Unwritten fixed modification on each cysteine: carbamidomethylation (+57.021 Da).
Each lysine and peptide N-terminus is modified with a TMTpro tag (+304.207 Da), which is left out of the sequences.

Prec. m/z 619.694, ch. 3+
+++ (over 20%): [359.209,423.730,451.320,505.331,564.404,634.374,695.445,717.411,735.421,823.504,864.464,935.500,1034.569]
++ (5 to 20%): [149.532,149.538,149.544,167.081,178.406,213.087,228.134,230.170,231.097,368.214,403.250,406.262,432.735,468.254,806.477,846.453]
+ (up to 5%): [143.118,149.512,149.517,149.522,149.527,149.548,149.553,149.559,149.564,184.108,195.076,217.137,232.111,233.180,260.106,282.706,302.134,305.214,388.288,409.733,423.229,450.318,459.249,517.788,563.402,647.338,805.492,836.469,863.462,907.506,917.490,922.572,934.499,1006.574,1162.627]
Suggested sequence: TVETEAVQMLK
Posterior probability: 0.99
Mods: only the fixed ones; Explained intensity: 72%; Bonds covered: 10 of 10; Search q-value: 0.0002; Protein match: Serine/threonine-protein phosphatase 2A 56 kDa regulatory subunit delta isoform (PPP2R5D, Q14738); Taxon: Homo sapiens; Measured neutral mass: 1856.060 Da
Peaks accounted for: 213.09 ET-H2O internal, 228.13 VQ internal, 231.10 ET internal, 232.11 QM-CO internal, 260.11 QM internal, 282.71 y2^2+, 302.13 TEA internal, 305.21 cleaved tag, 406.26 b1, 451.32 y1, 505.33 b2, 564.40 y2, 634.37 b3, 695.45 y3, 717.41 b4-H2O, 735.42 b4, 805.49 y4-H2O, 806.48 y4-NH3, 823.50 y4, 836.47 a5, 846.45 b5-H2O, 864.46 b5, 907.51 a6, 917.49 b6-H2O, 922.57 y5, 935.50 b6, 1006.57 a7, 1034.57 b7, 1162.63 b8

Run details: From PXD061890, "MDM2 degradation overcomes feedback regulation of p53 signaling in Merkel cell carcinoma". The sample was prepared from Homo sapiens. Proteins were cut into peptides with trypsin. Tandem mass spectra were obtained on Orbitrap Fusion Lumos by means of HCD fragmentation.